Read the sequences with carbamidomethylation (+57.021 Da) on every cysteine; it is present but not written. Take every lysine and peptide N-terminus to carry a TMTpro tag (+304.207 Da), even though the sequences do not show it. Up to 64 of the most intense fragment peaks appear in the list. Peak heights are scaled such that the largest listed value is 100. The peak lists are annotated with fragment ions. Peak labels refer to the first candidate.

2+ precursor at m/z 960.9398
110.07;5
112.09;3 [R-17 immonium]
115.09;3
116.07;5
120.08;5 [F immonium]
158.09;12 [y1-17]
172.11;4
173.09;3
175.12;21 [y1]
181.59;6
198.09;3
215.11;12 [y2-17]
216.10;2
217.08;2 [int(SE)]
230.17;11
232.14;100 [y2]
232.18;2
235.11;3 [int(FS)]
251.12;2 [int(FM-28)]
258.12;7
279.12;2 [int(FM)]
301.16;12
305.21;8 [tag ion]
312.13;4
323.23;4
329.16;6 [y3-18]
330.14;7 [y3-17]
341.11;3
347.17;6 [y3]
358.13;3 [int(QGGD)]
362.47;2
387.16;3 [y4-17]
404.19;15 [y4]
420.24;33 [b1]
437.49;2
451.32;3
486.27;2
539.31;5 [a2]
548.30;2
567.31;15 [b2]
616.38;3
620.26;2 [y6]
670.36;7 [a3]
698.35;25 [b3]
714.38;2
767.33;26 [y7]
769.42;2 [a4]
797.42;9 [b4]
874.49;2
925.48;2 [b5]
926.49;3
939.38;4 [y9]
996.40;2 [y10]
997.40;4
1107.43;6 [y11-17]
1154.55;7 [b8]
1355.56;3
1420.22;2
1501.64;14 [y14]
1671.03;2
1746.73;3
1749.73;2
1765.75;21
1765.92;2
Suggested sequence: DFMVQGGDFSEGN(+0.98)GR
Reliability: 99%
Modifications: deamidation on N13
Backbone bonds with an ion: 12 of 14
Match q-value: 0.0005
Species: Mus musculus
Order not fixed by the main ion series: G7-D8, S10-E11

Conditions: The sample derives from Mus musculus. Sample conditions: material: chondrocytes; extract: total protein (unenriched); fraction: 06. The protease here was trypsin. Acquisition was done on Orbitrap Fusion Lumos.